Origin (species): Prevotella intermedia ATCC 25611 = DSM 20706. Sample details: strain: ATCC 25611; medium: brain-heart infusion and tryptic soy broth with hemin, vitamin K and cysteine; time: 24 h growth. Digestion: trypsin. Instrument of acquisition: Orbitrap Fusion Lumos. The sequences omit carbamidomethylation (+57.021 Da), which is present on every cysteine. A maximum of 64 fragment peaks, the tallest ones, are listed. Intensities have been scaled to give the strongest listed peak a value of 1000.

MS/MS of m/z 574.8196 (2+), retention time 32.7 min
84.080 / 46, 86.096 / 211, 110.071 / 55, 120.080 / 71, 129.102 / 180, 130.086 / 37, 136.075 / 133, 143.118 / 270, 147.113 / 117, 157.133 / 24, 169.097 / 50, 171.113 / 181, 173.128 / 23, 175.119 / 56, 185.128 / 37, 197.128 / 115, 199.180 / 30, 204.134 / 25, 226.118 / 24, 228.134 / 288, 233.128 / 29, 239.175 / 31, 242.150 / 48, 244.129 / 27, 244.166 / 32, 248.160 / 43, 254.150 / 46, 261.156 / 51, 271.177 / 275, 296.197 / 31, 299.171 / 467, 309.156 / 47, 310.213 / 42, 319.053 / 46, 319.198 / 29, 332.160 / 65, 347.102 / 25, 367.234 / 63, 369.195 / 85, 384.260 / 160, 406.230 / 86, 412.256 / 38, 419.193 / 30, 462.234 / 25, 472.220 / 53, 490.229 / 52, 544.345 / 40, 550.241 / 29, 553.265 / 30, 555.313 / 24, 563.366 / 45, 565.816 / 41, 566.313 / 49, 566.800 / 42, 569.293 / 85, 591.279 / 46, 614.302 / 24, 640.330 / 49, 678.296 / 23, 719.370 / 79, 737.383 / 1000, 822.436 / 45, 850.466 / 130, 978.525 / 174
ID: GLGAIPAYSATK
How sure: near certain
PTMs: none
Elemental formula: C52H85N13O16
Mass error: +0.8 ppm
Precursor neutral mass: 1147.625 Da
Order taken from the database: G1-L2
Annotated peaks:
- imm. K-NH3, 84.080
- imm. L/I, 86.096
- y1-H2O, 129.102
- y1-NH3, 130.086
- imm. Y, 136.075
- a2, 143.118
- y1, 147.113
- int AI-CO, 157.133
- int PA, 169.097
- b2, 171.113
- int AI, 185.128
- b3, 228.134
- int LGA, 242.150
- y2, 248.160
- a4, 271.177
- b4, 299.171
- y3, 319.198
- int PAY, 332.160
- y7(2+), 369.195
- a5, 384.260
- y4, 406.230
- b5, 412.256
- int PAYS, 419.193
- int PAYSA, 490.229
- parent-H2O(2+), 565.816
- parent-H2O(2+)+i, 566.313
- y5, 569.293
- int PAYSAT, 591.279
- y6, 640.330
- y7-H2O, 719.370
- y7, 737.383
- y8, 850.466
- y10, 978.525